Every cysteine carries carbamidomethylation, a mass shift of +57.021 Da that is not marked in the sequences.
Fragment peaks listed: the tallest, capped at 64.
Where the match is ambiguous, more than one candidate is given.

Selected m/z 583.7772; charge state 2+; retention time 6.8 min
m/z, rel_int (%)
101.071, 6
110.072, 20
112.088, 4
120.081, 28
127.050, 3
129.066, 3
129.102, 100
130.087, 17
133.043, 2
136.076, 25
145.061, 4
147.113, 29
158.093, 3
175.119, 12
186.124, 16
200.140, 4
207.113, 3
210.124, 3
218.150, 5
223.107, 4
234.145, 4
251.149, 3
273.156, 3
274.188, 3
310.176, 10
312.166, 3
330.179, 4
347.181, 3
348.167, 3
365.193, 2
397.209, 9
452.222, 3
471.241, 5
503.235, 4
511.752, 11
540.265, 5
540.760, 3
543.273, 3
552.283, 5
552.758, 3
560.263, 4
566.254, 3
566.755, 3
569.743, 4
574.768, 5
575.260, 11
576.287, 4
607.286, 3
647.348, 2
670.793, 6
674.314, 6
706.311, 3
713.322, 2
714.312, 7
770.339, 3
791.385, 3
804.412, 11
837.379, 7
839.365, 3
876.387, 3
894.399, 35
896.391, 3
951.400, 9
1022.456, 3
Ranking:
1. SGKGYNYSYK	almost certain
Modified residues: none; Monoisotopic mass: 1165.5404 Da; Backbone bonds with an ion: 9 of 9; From protein: Ficolin-2 (FCN2, Q15485); Protein positions: 295-304
Interpreted peaks:
y1 +K	147.113
y2 +Y	310.176
y3 +S	397.209
y5 +NY	674.314
y6 +Y	837.379
y7 +G	894.399
y8²⁺ +K	511.752
y9²⁺ +G	540.265
b2 +SG	145.061
b3 +K	273.156
b4 +G	330.179
b6 +YN	607.286
y1-H2O	129.102
y1-NH3	130.087
y7-H2O	876.387
y8-NH3²⁺	503.235
b2-H2O	127.050
b4-H2O	312.166
b8-H2O	839.365
p-H2O²⁺	574.768
p-NH3²⁺	575.260
imm(Y)	136.076

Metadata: Sample origin: Homo sapiens. Sample conditions: material: ejaculated spermatozoa. Enzymatic digestion was performed using trypsin. Fragmentation: HCD.